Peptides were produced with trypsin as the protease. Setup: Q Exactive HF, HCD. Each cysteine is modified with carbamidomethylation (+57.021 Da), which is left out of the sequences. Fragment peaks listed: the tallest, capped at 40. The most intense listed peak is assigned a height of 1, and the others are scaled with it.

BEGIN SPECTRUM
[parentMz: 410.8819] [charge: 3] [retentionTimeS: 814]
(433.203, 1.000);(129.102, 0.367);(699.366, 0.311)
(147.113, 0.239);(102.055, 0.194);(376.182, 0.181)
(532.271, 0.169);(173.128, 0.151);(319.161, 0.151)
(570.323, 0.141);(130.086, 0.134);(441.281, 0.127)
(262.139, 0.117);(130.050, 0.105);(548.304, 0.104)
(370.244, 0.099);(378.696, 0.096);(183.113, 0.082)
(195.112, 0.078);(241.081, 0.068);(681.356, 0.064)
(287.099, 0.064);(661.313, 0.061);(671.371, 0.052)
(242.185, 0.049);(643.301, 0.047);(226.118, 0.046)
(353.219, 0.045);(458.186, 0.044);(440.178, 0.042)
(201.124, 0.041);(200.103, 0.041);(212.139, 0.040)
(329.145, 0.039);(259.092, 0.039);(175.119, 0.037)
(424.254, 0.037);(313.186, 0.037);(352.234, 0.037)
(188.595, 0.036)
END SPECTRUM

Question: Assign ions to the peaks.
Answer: y1+ (147.113); y2+ (262.139); y3+ (319.161); y4+ (376.182); y4++ (188.595); y5+ (433.203); y6+ (532.271); y7+ (661.313); b2+ (242.185); b3+ (370.244); b4+ (441.281); b5+ (570.323); b6+ (699.366); y1-H2O+ (129.102); y1-NH3+ (130.086); y7-H2O+ (643.301); b3-H2O+ (352.234); b3-NH3+ (353.219); b4-NH3+ (424.254); b4-H2O++ (212.139); b6-H2O+ (681.356); a6+ (671.371); internal QA (200.103); internal EE-H2O (241.081); internal EE (259.092); internal GGGD (287.099); internal LQA (313.186); internal QAE (329.145); internal QAEE (458.186); Imm-E (102.055)

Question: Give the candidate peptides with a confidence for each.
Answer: KLQAEEVGGGDK
Probability: 99%

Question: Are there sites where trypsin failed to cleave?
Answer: 1 missed, following K1.

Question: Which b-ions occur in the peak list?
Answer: b2, b3, b4, b5 and b6.